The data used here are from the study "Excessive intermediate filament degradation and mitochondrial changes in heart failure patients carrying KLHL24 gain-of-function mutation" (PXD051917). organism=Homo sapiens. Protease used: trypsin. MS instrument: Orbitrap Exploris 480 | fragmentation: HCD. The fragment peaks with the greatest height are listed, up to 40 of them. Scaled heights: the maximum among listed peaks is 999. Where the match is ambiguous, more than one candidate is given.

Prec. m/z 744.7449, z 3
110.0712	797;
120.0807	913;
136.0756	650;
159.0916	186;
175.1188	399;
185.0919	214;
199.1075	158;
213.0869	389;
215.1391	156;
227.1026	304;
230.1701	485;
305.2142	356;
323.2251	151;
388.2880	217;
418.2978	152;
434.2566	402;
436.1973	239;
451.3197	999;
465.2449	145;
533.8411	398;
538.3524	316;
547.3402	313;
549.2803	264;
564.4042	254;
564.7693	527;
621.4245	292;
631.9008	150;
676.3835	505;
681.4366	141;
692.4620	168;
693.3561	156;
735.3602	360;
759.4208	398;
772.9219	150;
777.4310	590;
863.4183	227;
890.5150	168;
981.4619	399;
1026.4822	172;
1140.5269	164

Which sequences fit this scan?
(tmtpro)-C(cam)IDSSNFAVIEAGLK(tmtpro) (99%)

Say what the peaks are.
120.0807 Imm-F | 305.2142 whole tag | 451.3197 y1 | 465.2449 b1 | 564.4042 y2 | 621.4245 y3 | 692.4620 y4 | 693.3561 b3 | 981.4619 b6

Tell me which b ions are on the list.
b1, b3 and b6.

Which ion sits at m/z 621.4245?
m/z 621.4245 is due to y3, that is, the last 3 residues (GLK), charge 1+.